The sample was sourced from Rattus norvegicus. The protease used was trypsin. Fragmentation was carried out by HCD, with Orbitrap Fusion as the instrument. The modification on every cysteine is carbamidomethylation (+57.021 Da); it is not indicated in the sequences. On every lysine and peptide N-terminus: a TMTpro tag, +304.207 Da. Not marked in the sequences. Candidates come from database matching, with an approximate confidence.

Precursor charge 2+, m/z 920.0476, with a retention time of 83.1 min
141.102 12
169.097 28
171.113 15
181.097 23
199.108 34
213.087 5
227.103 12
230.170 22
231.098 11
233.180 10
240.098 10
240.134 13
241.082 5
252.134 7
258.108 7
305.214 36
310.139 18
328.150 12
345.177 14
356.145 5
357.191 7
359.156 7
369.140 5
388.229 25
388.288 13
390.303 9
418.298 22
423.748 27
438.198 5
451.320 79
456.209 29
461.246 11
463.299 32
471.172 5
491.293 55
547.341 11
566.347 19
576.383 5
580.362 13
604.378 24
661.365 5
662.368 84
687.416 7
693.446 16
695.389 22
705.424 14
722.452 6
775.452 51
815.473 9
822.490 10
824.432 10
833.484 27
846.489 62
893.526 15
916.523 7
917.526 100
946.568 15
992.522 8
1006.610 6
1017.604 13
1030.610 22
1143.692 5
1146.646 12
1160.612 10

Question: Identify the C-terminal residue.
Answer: That is lysine (K).

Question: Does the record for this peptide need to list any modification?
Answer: None to report.

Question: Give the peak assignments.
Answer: y1+ 451.320; y2+ 580.362; y3+ 693.446; y4+ 822.490; y5+ 893.526; y6+ 1006.610; b1+ 491.293; b2+ 604.378; b3+ 705.424; b4+ 833.484; b5+ 946.568; b6+ 1017.604; b7+ 1146.646; b3-H2O+ 687.416; b4-H2O+ 815.473; a1+ 463.299; a2+ 576.383; intact tag 305.214

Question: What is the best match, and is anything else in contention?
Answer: WLTQIAELEK
Certainty: 99%
Could also be: none in contention

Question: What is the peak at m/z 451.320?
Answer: m/z 451.320 is due to y1+, that is, the last residue (K), charge 1+.